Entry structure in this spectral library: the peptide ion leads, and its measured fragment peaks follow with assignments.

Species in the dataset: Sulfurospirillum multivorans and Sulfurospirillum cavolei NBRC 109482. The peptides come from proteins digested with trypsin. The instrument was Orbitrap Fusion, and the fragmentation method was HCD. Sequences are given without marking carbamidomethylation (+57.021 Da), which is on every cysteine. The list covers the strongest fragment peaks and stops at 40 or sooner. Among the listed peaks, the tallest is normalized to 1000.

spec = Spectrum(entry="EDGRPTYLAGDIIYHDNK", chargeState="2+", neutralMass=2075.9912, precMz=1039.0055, peaks=[(110.071, 124, "H immonium"), (115.445, 79), (115.500, 67), (129.102, 103, "y1-H2O"), (147.113, 76, "y1"), (173.452, 821), (261.155, 261, "y2"), (376.182, 188, "y3"), (416.156, 91, "internal YHD"), (458.199, 212, "b4"), (495.231, 72, "y4-H2O"), (513.241, 439, "y4"), (676.305, 404, "y5"), (789.389, 96, "y6"), (851.415, 68, "b15^2"), (851.470, 92), (902.475, 144, "y7"), (907.963, 75, "y16-H2O^2"), (908.454, 275, "y16-NH3^2"), (908.930, 250, "b16^2"), (916.968, 1000, "y16^2"), (936.007, 131), (944.515, 98), (945.016, 156), (965.949, 210, "b17^2"), (974.953, 244), (987.007, 520), (1016.993, 67), (1021.487, 169), (1029.998, 811, "precursor-H2O^2"), (1074.523, 70, "y9"), (1101.569, 158), (1157.634, 69), (1175.532, 284, "b11"), (1288.620, 101, "b12"), (1373.707, 99, "a13"), (1401.703, 334, "b13"), (1564.766, 296, "b14"), (1619.810, 104, "y14"), (1701.819, 85, "b15")])
Probability: 0.99

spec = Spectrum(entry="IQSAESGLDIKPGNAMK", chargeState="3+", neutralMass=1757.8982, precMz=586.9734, peaks=[(129.102, 309, "y1-H2O"), (130.086, 63, "y1-NH3"), (131.082, 91, "internal SA-CO"), (131.118, 399), (147.113, 148, "y1"), (159.077, 166, "internal SA"), (201.087, 68, "internal AE"), (208.097, 93), (216.098, 51, "internal QS"), (225.124, 241, "b2-NH3"), (242.150, 445, "b2"), (278.153, 84, "y2"), (288.119, 115, "internal SAE"), (329.182, 61, "b3"), (340.162, 63, "internal PGNA"), (373.172, 135, "internal SGLD"), (414.162, 55), (429.747, 54, "y8^2"), (484.205, 52), (543.276, 136), (572.314, 128, "y11^2"), (599.298, 96), (615.830, 368, "y12^2"), (617.309, 1000, "y6"), (660.285, 118), (671.347, 95, "y13-H2O^2"), (680.352, 215, "y13^2"), (715.871, 165, "y14^2"), (745.405, 320, "y7"), (750.382, 63, "y15-H2O^2"), (759.387, 759, "y15^2"), (770.333, 53), (814.410, 81, "y16-H2O^2"), (814.905, 235, "y16-NH3^2"), (823.416, 77, "y16^2"), (858.488, 270, "y8"), (973.516, 288, "y9"), (1086.600, 62, "y10"), (1143.621, 124, "y11"), (1230.654, 137, "y12")])
Probability: 0.99

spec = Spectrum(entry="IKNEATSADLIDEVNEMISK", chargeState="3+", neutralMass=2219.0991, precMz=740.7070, peaks=[(120.081, 52), (129.102, 217, "y1-H2O"), (136.076, 89), (147.113, 95, "y1"), (173.452, 58), (199.181, 51), (201.123, 92, "internal IS"), (217.082, 54, "internal DE-CO"), (229.118, 116, "internal DL"), (234.145, 337, "y2"), (244.093, 129, "internal NE"), (245.077, 147, "internal DE"), (274.103, 81, "internal SAD"), (343.161, 54, "internal EVN"), (347.229, 168, "y3"), (375.134, 125, "internal NEM"), (465.730, 165, "b9^2"), (478.270, 158, "y4"), (499.761, 59), (508.275, 96), (522.273, 53, "b10^2"), (556.310, 86, "b5"), (587.232, 104), (607.313, 106, "y5"), (657.358, 85, "b6"), (718.273, 76), (721.356, 461, "y6"), (815.428, 65, "b8"), (817.370, 65), (820.425, 313, "y7"), (831.356, 50), (930.454, 632, "b9"), (949.468, 258, "y8"), (1025.528, 82, "b10-H2O"), (1026.518, 54, "b10-NH3"), (1043.538, 500, "b10"), (1046.485, 67, "y9-H2O"), (1064.494, 1000, "y9"), (1156.623, 55, "b11"), (1177.578, 198, "y10")])
Probability: 0.99

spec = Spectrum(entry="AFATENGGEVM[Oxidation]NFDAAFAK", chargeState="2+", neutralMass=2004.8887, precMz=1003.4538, peaks=[(110.071, 217), (120.081, 312, "F immonium"), (129.102, 971, "y1-H2O"), (130.086, 190, "y1-NH3"), (147.113, 488, "y1"), (191.118, 416, "a2"), (218.150, 1000, "y2"), (219.113, 775, "b2"), (227.103, 226), (235.119, 224), (285.135, 227), (290.150, 369, "b3"), (365.218, 445, "y3"), (373.187, 190, "b4-H2O"), (436.256, 284, "y4"), (440.214, 240), (507.293, 371, "y5"), (622.321, 304, "y6"), (769.389, 187, "y7"), (836.390, 248), (883.432, 293, "y8"), (894.104, 193), (922.459, 194), (939.625, 202), (940.426, 188), (966.468, 194, "y9-CH4SO"), (968.528, 316), (996.039, 369), (997.491, 299), (997.825, 281), (1030.467, 441, "y9"), (1041.475, 302), (1129.535, 369, "y10"), (1164.566, 378), (1178.533, 391), (1291.616, 192), (1292.621, 199), (1315.599, 208, "y12"), (1372.622, 257, "y13"), (1486.664, 183, "y14")])
Probability: 0.99

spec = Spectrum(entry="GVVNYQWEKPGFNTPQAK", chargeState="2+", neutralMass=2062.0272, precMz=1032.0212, peaks=[(129.102, 547, "a2"), (147.113, 159, "y1"), (147.906, 159), (147.912, 169), (186.124, 119), (214.119, 114), (218.150, 111, "y2"), (226.118, 164), (248.160, 149), (301.150, 134), (443.261, 541, "y4"), (495.223, 121), (533.272, 172, "b5"), (582.256, 179), (588.262, 132), (610.320, 149), (713.295, 162), (733.316, 274), (751.326, 471), (756.320, 177), (773.349, 134), (830.382, 119, "b7-NH3"), (830.882, 486), (888.397, 182), (904.442, 126, "y15^2"), (959.494, 964, "y9"), (988.356, 169), (1022.947, 288), (1024.011, 205), (1087.591, 276, "y10"), (1101.439, 170), (1102.441, 241), (1193.557, 133), (1194.560, 165), (1216.630, 192, "y11"), (1307.643, 112), (1311.575, 538), (1312.577, 1000), (1402.714, 230, "y12"), (1475.640, 286)])
Probability: 0.99